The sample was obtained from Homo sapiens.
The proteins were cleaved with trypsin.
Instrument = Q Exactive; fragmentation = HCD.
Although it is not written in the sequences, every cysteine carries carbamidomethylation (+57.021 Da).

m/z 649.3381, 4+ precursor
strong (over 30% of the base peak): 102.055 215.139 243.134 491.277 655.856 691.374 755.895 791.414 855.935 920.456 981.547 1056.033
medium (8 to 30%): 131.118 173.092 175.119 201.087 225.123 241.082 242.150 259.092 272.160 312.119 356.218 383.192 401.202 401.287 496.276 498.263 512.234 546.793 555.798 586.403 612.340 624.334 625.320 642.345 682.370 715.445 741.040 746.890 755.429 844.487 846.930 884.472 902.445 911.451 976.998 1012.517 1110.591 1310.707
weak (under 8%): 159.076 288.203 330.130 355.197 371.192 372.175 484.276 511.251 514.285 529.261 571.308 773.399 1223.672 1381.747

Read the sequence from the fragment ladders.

A neutral mass of 2593.323 Da follows from the precursor at m/z 649.3381 with charge 4+.

y-ion ladder, read starting at the C-terminus, from H2O plus a proton (19.018):
y1 175.119: +156.101 = R
y2 288.203: +113.084 = L/I
y3 401.287: +113.084 = L/I
y5 586.403: +185.116 = a gap, perhaps G + K
y6 715.445: +129.042 = E
y7 844.487: +129.042 = E
y8 981.547: +137.060 = H
y9 1110.591: +129.044 = E
y10 1223.672: +113.081 = L/I
y11 1310.707: +87.035 = S
y12 1381.747: +71.040 = A
Whole peptide (MH+) minus the last y ion: 1212.58 = a gap (residues unknown)

b ions read from the N-terminal end; the starting point is a proton (1.007):
b2 243.134: +242.127 = a gap, perhaps E + L/I, or K + N
b3 356.218: +113.084 = L/I
b4 484.276: +128.058 = Q
b5 571.308: +87.032 = S
b6 642.345: +71.037 = A
b7 755.429: +113.084 = L/I
b8 884.472: +129.043 = E

The complement of y 1381.747 lies 329.12 from b 884.472: a gap (residues unknown)

The steps fix <242.127>LQSALE<329.12>ASLEHEE<185.116>LLR, where a mass stands for residues that they leave open. Leu and Ile weigh the same, so both are written L.

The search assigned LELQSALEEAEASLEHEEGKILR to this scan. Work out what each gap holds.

LE weighs 242.127, for the gap of 242.127.
EAE weighs 329.122, for the gap of 329.12.
GK weighs 185.116, for the gap of 185.116.
Peptide mass: 2593.324 Da (calculated).

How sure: high
Annotated peaks:
imm(E)	102.055
internal SA	159.076
internal EA-CO	173.092
y1	175.119
internal EA	201.087
a2	215.139
b2-H2O	225.123
internal EE-H2O	241.082
internal LQ	242.150
b2	243.134
internal EE	259.092
internal SAL	272.160
y2	288.203
internal EEA-H2O	312.119
internal EEA	330.130
b3	356.218
internal ELQ	371.192
internal LEE	372.175
internal SALE	401.202
y3	401.287
b4	484.276
y8++	491.277
y9-H2O++	546.793
y9++	555.798
b5	571.308
y5	586.403
y10++	612.340
b6-H2O	624.334
b6-NH3	625.320
b6	642.345
y11++	655.856
y12-H2O++	682.370
y12++	691.374
y6	715.445
y13-H2O++	746.890
b7	755.429
y13++	755.895
y14++	791.414
y7	844.487
y15-H2O++	846.930
y15++	855.935
b8	884.472
y16-H2O++	911.451
y16++	920.456
y17++	976.998
y8	981.547
y18++	1012.517
y19++	1056.033
y9	1110.591
y10	1223.672
y11	1310.707
y12	1381.747